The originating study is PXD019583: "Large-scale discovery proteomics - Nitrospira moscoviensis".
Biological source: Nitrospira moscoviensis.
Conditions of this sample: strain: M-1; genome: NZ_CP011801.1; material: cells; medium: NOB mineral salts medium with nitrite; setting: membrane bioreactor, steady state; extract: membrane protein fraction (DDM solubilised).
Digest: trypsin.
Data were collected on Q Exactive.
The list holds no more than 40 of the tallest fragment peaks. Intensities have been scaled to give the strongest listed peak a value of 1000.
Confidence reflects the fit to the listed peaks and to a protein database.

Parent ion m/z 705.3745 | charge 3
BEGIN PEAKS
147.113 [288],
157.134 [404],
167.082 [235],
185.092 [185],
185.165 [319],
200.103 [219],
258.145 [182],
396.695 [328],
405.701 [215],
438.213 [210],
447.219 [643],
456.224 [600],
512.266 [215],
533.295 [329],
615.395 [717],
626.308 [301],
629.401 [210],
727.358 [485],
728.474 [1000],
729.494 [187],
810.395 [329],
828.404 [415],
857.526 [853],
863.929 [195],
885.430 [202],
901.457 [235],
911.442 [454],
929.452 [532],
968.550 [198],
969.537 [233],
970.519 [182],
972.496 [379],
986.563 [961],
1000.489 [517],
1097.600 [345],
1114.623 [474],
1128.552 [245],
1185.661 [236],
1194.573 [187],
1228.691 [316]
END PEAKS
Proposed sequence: (pyro)-QRLMGGTTTAQEEIARLQK, near certain, 99%
Mods: cyclisation to pyroglutamate on the N-terminus
Elemental formula: C88H152N28O30S
Calculated mass: 2113.0950 Da
Mass error: +3.2 ppm
Protein match: OmpA-like domain-containing protein (NITMOv2_2507, A0A0K2GD97)
Species: Nitrospira moscoviensis
Observed mass: 2113.102 Da
Explained peaks:
147.113  y1
200.103  internal AQ
258.145  y2-NH3
405.701  b8-H2O²⁺
456.224  b9-H2O²⁺
512.266  b4
615.395  y5
626.308  b6
727.358  b7
728.474  y6
810.395  b8-H2O
828.404  b8
857.526  y7
863.929  b16²⁺
901.457  a9
911.442  b9-H2O
929.452  b9
968.550  y8-H2O
969.537  y8-NH3
972.496  a10
986.563  y8
1000.489  b10
1097.600  y9-NH3
1114.623  y9
1128.552  b11
1185.661  y10